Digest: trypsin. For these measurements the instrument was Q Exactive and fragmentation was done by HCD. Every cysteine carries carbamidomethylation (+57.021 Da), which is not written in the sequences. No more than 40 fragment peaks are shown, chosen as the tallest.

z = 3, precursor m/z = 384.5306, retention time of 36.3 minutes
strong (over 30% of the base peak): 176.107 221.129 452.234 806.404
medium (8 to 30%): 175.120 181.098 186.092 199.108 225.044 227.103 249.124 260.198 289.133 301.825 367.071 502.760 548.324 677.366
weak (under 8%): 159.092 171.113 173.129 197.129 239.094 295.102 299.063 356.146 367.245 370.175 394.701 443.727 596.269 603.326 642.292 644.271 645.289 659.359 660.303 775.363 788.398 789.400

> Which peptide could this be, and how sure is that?
FTPEECKLK, very high

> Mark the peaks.
171.11 -> internal-TP-CO, 181.10 -> internal-TP-H2O, 199.11 -> internal-TP, 221.13 -> a2, 227.10 -> internal-PE, 249.12 -> b2, 260.20 -> y2, 289.13 -> internal-CK, 301.83 -> y7 3+, 356.15 -> internal-PEE, 394.70 -> y6-H2O 2+, 443.73 -> y7-NH3 2+, 452.23 -> y7 2+, 502.76 -> y8 2+, 548.32 -> y4, 644.27 -> internal-PEECK, 659.36 -> y5-H2O, 677.37 -> y5, 788.40 -> y6-H2O, 806.40 -> y6